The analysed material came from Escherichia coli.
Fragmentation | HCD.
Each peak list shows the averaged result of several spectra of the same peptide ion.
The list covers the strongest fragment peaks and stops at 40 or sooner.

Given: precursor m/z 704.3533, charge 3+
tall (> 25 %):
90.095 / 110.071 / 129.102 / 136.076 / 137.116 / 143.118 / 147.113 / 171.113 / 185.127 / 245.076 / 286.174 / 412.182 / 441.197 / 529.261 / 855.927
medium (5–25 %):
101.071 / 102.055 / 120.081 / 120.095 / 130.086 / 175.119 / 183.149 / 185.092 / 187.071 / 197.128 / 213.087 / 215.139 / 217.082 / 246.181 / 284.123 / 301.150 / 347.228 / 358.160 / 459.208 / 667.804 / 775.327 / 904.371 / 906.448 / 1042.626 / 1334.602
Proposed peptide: GLETPLR(+10)PPVHEMDNETR(+10)
Certainty: near certain
Runners-up: none close
Mods: a heavy SILAC label on R7 and a heavy SILAC label on R18 | Matched intensity: 48% | Bond coverage: 9 of 17 | Protein match: GTP cyclohydrolase 1 (folE, P0A6T5) | Residues: 19-36 | Species: Escherichia coli
Peak labels: a2 143.118, immonium H 110.071, b2 171.113, y2 286.174, y14++ 855.927, y4 529.261, y1 185.127, immonium E 102.055, y11 1334.602, y7 904.371, y6 775.327, y15++ 906.448, y11++ 667.804, internal PV 197.128